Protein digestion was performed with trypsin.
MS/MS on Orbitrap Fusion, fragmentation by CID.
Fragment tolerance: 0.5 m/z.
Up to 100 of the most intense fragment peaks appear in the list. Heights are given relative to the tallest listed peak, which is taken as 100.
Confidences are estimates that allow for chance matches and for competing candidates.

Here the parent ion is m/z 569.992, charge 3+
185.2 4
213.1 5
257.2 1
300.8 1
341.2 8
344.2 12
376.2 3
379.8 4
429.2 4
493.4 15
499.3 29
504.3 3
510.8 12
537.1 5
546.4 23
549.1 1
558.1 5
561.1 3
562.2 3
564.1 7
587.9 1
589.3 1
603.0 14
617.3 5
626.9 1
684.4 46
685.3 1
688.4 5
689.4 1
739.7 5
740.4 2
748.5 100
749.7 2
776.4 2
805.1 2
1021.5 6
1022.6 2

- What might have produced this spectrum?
  VIQYLAYVASSHK[+229.1629] [very high]

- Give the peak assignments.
  - y1, 376.2
- y4++, 344.2
- y5++, 379.8
- y6++, 429.2
- y7++, 510.8
- y8++, 546.4
- y9++, 603.0
- y10++, 684.4
- y11++, 748.5
- y11+++, 499.3
- y12++, 805.1
- b2, 213.1
- b3, 341.2
- b4, 504.3
- b5, 617.3
- b6, 688.4
- b9, 1021.5
- y5-H2O, 740.4
- y11-H2O+++, 493.4
- a2, 185.2
- p-H2O+++, 564.1
- b6 M+1, 689.4
- b9 M+1, 1022.6

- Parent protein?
  Myosin-9 (MYH9, P35579), residues 187 to 199.

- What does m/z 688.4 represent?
  m/z 688.4 corresponds to b6, i.e. the first 6 residues (VIQYLA), charge 1+.

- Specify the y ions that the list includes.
  y1, y4, y5, y6, y7, y8, y9, y10, y11 and y12.

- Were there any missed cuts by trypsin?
  No site was missed.